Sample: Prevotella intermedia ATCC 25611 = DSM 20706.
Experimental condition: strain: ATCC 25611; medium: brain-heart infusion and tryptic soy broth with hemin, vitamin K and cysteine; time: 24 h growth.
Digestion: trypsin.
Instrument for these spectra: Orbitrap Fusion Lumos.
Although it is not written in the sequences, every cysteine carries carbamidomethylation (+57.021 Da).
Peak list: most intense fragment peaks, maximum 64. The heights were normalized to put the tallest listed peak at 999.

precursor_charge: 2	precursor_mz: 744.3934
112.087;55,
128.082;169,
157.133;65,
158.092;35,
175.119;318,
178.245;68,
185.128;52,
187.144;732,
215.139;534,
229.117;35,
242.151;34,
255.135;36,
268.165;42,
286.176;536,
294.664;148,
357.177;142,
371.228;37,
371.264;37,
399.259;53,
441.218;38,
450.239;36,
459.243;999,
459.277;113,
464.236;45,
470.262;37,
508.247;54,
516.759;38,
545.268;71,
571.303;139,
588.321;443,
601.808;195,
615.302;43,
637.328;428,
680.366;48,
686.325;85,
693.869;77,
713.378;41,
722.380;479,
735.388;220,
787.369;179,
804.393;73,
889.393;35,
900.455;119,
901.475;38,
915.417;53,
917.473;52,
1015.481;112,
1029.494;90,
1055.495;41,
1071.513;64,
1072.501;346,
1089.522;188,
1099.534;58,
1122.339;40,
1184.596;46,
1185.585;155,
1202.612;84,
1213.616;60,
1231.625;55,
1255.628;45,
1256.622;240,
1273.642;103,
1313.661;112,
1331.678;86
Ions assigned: 175.119 (y1), 459.277 (y3), 588.321 (y4), 804.393 (y6), 917.473 (y7), 459.243 (y7 2+), 516.759 (y8 2+), 1089.522 (y9), 545.268 (y9 2+), 1202.612 (y10), 601.808 (y10 2+), 1273.642 (y11), 637.328 (y11 2+), 693.869 (y12 2+), 215.139 (b2), 286.176 (b3), 399.259 (b4), 571.303 (b6), 900.455 (b9), 1313.661 (b12), 158.092 (y1-NH3), 686.325 (y5-NH3), 787.369 (y6-NH3), 450.239 (y7-H2O 2+), 1015.481 (y8-NH3), 508.247 (y8-NH3 2+), 1071.513 (y9-H2O), 1072.501 (y9-NH3), 1184.596 (y10-H2O), 1185.585 (y10-NH3), 1255.628 (y11-H2O), 1256.622 (y11-NH3), 268.165 (b3-H2O), 187.144 (a2), 371.264 (a4), 735.388 (precursor-H2O 2+), 157.133 (int IA-CO), 185.128 (int IA), 229.117 (int DI), 242.151 (int ALG), 357.177 (int ALGD), 112.087 (immonium R-NH3)
Possible sequences:
1. TIALGDITDEQRR (99%)
Mods: none
Formula: C61H106N20O23
Share of listed intensity explained: 81%
Order not fixed by the main ion series: T8-D9, Q11-R12